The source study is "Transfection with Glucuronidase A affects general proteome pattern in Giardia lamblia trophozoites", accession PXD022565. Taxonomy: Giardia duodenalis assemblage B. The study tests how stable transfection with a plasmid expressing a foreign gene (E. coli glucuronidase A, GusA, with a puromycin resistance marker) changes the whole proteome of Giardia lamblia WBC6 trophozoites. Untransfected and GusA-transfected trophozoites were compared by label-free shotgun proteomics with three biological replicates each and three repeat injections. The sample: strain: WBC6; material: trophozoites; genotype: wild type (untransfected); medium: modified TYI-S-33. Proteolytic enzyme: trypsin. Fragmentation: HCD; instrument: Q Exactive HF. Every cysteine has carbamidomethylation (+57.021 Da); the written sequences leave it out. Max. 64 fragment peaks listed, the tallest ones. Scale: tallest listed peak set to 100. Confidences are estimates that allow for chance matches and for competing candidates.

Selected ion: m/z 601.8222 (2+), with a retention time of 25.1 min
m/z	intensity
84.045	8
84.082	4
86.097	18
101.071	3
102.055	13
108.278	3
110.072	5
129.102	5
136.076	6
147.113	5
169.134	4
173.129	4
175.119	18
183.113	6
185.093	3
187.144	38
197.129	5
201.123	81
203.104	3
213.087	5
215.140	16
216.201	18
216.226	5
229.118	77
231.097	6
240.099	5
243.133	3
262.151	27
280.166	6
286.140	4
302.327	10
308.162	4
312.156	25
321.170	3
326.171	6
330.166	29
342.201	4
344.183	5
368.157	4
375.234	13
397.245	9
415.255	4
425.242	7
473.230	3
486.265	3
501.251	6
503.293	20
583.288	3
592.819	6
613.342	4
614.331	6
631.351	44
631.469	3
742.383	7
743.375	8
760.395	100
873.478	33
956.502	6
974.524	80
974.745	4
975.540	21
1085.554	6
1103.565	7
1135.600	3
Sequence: VETIEQQISR
Match probability: 85%
Other contenders: VETLEQQISR, 15%
The sequence fits with Ile and with Leu.
PTMs: none | Formula: C50H87N15O19 | Monoisotopic mass: 1201.6303 Da | Precursor error: -0.3 ppm | Bonds covered: 9 of 9 | Stretches of unproven order: none
Fragment assignments, assuming the first: [(84.045, "imm. E-18"), (86.097, "imm. L/I"), (101.071, "imm. Q"), (102.055, "imm. E"), (175.119, "y1"), (187.144, "int(TI-28)"), (197.129, "int(TI-18)"), (201.123, "a2"), (203.104, "int(ET-28)"), (213.087, "int(ET-18)"), (215.140, "int(TI)"), (229.118, "b2"), (231.097, "int(ET)"), (243.133, "int(IE)"), (262.151, "y2"), (312.156, "b3-18"), (326.171, "int(ETI-18)"), (330.166, "b3"), (344.183, "int(ETI)"), (375.234, "y3"), (425.242, "b4-18"), (486.265, "y4-17"), (503.293, "y4"), (592.819, "precursor-18^2+"), (613.342, "y5-18"), (614.331, "y5-17"), (631.351, "y5"), (742.383, "y6-18"), (760.395, "y6"), (873.478, "y7"), (974.524, "y8"), (1085.554, "y9-18"), (1103.565, "y9")]